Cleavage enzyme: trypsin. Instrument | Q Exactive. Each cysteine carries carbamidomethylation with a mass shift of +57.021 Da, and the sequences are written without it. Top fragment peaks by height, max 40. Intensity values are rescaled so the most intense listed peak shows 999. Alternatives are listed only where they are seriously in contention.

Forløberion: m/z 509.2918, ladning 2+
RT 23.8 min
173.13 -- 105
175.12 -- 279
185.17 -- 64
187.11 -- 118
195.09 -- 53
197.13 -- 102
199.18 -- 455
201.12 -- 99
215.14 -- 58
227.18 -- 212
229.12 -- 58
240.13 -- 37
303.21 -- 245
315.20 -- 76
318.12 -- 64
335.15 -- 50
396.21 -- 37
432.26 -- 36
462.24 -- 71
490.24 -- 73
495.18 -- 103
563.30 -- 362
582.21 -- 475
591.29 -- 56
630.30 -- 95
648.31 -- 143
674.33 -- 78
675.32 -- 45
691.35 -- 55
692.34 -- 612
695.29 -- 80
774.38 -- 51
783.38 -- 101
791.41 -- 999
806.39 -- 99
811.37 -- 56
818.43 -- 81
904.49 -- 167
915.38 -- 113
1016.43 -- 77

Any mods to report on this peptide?
Modifications to report: none.

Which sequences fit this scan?
LLVEMEKR (very strong)

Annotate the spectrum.
175.12: y1; 199.18: a2; 201.12: internal VE-28; 227.18: b2; 229.12: internal VE; 303.21: y2; 396.21: y6^2; 432.26: y3; 563.30: y4; 674.33: y5-18; 692.34: y5; 774.38: y6-17; 791.41: y6; 904.49: y7

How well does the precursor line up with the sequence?
The error is +0.2 ppm, given a calculated m/z of 509.2917.

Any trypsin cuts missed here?
Yes; the enzyme missed 1, after K7.

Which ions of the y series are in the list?
y1, y2, y3, y4, y5, y6 and y7.

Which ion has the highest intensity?
The ion at m/z 791.41 is y6, corresponding to the last 6 residues (VEMEKR), charge 1+.